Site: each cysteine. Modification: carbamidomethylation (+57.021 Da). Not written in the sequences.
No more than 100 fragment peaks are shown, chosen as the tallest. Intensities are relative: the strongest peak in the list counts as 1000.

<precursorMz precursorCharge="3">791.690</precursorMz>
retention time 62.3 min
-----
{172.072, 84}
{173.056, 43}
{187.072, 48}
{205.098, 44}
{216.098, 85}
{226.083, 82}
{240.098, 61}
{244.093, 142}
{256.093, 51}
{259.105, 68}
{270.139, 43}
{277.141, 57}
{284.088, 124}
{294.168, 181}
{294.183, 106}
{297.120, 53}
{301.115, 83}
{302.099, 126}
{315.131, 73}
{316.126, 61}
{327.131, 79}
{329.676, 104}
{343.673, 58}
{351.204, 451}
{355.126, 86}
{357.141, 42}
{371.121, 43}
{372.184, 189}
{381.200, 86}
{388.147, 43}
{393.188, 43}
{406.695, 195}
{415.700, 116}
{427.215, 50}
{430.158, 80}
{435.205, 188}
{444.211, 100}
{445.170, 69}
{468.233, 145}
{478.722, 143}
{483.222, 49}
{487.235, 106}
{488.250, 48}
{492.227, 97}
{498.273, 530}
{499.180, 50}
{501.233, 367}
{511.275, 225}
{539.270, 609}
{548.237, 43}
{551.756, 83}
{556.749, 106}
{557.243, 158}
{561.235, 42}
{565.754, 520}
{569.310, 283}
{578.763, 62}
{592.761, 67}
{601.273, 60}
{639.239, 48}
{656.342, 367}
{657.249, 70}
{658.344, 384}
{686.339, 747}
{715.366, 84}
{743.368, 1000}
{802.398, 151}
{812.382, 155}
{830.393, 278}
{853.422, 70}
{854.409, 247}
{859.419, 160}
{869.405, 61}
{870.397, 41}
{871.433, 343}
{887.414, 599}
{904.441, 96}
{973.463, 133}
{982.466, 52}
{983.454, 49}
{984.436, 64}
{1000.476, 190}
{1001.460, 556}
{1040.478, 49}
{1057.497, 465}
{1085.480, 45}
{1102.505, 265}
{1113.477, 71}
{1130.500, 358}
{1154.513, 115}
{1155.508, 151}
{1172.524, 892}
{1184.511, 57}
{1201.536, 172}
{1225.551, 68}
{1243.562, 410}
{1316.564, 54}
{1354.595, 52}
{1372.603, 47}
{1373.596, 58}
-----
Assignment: RHSSAFGSGNEAN[Deamidated]GEQSSAFGFK [high]
PTMs: deamidation on N13 | Chemical formula: C100H145N31O37 | Theoretical neutral mass: 2372.0418 Da | Cleavages seen: 19 of 22 | Order taken from the database: R1-H2, Q16-S17, F22-K23
Matched peaks: y11 at 1172.524; b6 at 686.339; b5 at 539.270; b9 at 887.414; b10 at 1001.460; y4 at 498.273; b11²⁺ at 565.754; y10 at 1057.497; y3 at 351.204; y12 at 1243.562; a6 at 658.344; y6 at 656.342; b10²⁺ at 501.233; b11 at 1130.500; y8 at 871.433; y5 at 569.310; b8 at 830.393; a11 at 1102.505; y8-NH3 at 854.409; a5 at 511.275; b8-H2O²⁺ at 406.695; y9 at 1000.476; b7²⁺ at 372.184; b9-H2O²⁺ at 435.205; b2 at 294.168; b12 at 1201.536; a9 at 859.419; b11-NH3²⁺ at 557.243; b8-H2O at 812.382; a8 at 802.398; y11-NH3 at 1155.508; b4 at 468.233; int NE at 244.093; a10 at 973.463; int N[Deamidated]GE at 302.099; int N[Deamidated]GE-H2O at 284.088; b8²⁺ at 415.700; y11-H2O at 1154.513; y2 at 294.183; b11-H2O²⁺ at 556.749; b9²⁺ at 444.211; b10-H2O²⁺ at 492.227; b3 at 381.200; int QS at 216.098; int GN at 172.072; int GNE at 301.115; int NE-H2O at 226.083; int NEAN[Deamidated] at 430.158; int NEA at 315.131; b11-NH3 at 1113.477; y8-H2O at 853.422; y12-H2O at 1225.551; int SGN at 259.105; b12-NH3²⁺ at 592.761; b10-NH3 at 984.436; b9-H2O at 869.405; int GSGN at 316.126; b12²⁺ at 601.273; b14 at 1373.596; b6²⁺ at 343.673; b12-NH3 at 1184.511; b2-NH3 at 277.141; b13 at 1316.564; int NEA-H2O at 297.120; y13-H2O at 1354.595; y9-H2O at 982.466; y8-H2O²⁺ at 427.215; b10-H2O at 983.454; y10-NH3 at 1040.478; int AN[Deamidated] at 187.072; y13 at 1372.603; int FG at 205.098; int N[Deamidated]G at 173.056; int SGNE at 388.147; b5²⁺ at 270.139

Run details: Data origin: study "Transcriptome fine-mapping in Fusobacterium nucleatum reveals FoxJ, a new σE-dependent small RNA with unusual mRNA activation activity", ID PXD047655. The sample was sourced from Fusobacterium nucleatum subsp. nucleatum ATCC 23726. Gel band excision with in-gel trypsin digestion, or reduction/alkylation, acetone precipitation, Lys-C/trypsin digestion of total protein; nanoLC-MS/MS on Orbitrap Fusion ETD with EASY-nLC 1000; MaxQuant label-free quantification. Sample details: strain: ATCC 23726; material: cells; genome: NZ_CP028109.1. Protein cleavage by trypsin. Measured on Orbitrap Fusion (HCD).